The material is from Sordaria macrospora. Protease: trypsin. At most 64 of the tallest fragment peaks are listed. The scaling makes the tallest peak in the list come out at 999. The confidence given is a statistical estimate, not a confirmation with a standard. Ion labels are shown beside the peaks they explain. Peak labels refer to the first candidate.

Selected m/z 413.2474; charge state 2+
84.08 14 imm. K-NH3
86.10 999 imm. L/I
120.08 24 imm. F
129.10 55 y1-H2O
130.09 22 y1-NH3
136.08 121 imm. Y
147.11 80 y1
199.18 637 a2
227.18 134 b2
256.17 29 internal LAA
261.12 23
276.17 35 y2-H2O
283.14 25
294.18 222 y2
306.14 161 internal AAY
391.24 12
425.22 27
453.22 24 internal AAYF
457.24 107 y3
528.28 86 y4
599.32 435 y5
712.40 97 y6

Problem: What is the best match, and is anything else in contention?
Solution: LLAAYFK
Certainty: 99%

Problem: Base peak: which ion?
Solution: The peak at m/z 86.10 comes from imm. L/I, that is, the immonium ion of leucine or isoleucine.

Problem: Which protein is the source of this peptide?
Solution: NADP-dependent oxidoreductase domain-containing protein (SMACR_00518, A0A8S9A5I5), residues 62 to 68; number of other genes with the same peptide: 1.

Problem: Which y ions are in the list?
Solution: y1, y2, y3, y4, y5 and y6.